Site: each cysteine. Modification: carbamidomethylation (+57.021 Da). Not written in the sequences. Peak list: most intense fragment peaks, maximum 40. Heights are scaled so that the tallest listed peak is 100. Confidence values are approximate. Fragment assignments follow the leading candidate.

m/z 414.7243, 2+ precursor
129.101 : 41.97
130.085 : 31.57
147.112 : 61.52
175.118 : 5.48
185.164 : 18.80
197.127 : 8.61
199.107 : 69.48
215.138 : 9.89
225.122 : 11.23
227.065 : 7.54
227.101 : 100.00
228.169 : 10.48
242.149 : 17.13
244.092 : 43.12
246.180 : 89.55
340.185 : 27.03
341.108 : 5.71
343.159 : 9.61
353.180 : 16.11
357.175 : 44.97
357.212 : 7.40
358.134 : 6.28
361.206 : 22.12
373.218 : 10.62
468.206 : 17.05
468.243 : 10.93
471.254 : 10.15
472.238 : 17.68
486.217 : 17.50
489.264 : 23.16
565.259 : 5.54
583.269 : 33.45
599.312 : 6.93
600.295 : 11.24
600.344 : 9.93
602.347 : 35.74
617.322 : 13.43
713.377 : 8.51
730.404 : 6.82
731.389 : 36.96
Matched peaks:
mz,ion
129.101,y_1-H2O
130.085,y_1-NH3
147.112,y_1
199.107,a_2
227.101,b_2
228.169,y_2-H2O
244.092,internal DQ
246.180,y_2
340.185,b_3
343.159,internal DQV
357.175,internal IDQ
357.212,y_3-NH3
471.254,y_4-H2O
472.238,y_4-NH3
486.217,internal EIDQ
489.264,y_4
565.259,b_5-H2O
583.269,b_5
602.347,y_5
713.377,y_6-H2O
731.389,y_6
Matches:
1. (+26)-AEIDQVK (prob. 0.80)
2. (+26)-AEIQDVK (prob. 0.05)
The order of two neighbouring residues is in doubt.
Precursor neutral mass: 827.434 Da

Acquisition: Protease used: trypsin. Spectra from Orbitrap Fusion Lumos, fragmentation method HCD.